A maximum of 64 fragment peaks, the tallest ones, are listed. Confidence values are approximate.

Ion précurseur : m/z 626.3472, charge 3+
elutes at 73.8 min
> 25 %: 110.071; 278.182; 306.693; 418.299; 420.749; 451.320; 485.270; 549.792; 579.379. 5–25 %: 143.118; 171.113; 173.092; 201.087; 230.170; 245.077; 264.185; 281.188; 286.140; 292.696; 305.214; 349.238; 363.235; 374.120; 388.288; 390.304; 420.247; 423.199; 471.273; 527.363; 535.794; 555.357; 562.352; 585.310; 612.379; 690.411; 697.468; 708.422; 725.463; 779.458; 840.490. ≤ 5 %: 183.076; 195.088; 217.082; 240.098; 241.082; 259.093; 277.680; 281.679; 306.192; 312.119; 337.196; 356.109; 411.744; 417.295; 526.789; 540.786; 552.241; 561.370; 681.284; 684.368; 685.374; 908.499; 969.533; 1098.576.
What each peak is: 110.071 -> immonium H, 143.118 -> internal GL-28, 171.113 -> internal GL, 173.092 -> internal EA-28, 183.076 -> internal EA-18, 195.088 -> internal HG, 201.087 -> internal EA, 217.082 -> internal DE-28, 241.082 -> internal EE-18, 245.077 -> internal DE, 259.093 -> internal EE, 278.182 -> b2^2+, 281.679 -> y2-17^2+, 286.140 -> internal GLD, 305.214 -> intact tag, 306.693 -> b3^2+, 356.109 -> internal DEE-18, 363.235 -> b4^2+, 374.120 -> internal DEE, 390.304 -> a1, 411.744 -> b5-18^2+, 418.299 -> b1, 420.749 -> b5^2+, 423.199 -> internal HGLD, 451.320 -> y1, 485.270 -> b6^2+, 527.363 -> a2, 540.786 -> b7-18^2+, 549.792 -> b7^2+, 555.357 -> b2, 561.370 -> y2-18, 562.352 -> y2-17, 579.379 -> y2, 585.310 -> b8^2+, 612.379 -> b3, 690.411 -> y3-18, 697.468 -> a4, 708.422 -> y3, 725.463 -> b4, 779.458 -> y4, 840.490 -> b5, 908.499 -> y5, 969.533 -> b6, 1098.576 -> b7
Best match: [+304.2071]-LHGLDEEAEQK[+304.2071] (high, 99%)
PTMs: a TMTpro tag on the N-terminus and a TMTpro tag on K11
Elemental formula: C69[13C]14H135N17[15N]4O27
Monoisotopic mass: 1876.0187 Da
Precursor mass error: +0.6 ppm
Bonds covered: 10 of 10
Protein: DNA replication licensing factor MCM4 (MCM4, P33991)
Residues: 429-439
Organism: Homo sapiens
Stretches of unproven order: none

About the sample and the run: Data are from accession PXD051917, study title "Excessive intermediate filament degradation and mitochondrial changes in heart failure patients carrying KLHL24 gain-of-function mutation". Taxonomy: Homo sapiens. Cardiomyocytes were lysed in SDS, reduced, alkylated, digested with trypsin, labelled with TMTpro, pooled and split into 20 high-pH fractions. FFPE heart tissue was digested label-free. Both were run on nanoLC C18 with Orbitrap Exploris 480 DDA. Digested with trypsin. Precursors were fragmented using HCD; instrument: Orbitrap Exploris 480.